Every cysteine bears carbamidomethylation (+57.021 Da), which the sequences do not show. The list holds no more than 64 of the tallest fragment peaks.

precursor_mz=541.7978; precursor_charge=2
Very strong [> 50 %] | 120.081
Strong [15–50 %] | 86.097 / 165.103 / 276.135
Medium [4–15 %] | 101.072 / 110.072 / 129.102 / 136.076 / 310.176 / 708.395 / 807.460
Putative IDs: {"FQVGVLEYK": "90%"}
Mods: none
Calculated mass: 1081.5808 Da
Cleavages seen: 3 of 8
Residues the ladder does not order: F1-Q2, G4-E7, Y8-K9
Fragment ions: 86.097 [imm(L/I)] | 101.072 [imm(Q)] | 120.081 [imm(F)] | 129.102 [y1-H2O] | 136.076 [imm(Y)] | 276.135 [b2] | 310.176 [y2] | 708.395 [y6] | 807.460 [y7]

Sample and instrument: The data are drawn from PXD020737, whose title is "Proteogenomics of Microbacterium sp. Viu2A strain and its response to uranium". Species: Microbacterium sp. Sample conditions: strain: Viu2A. The proteins were cleaved with trypsin. Spectra from Q Exactive HF.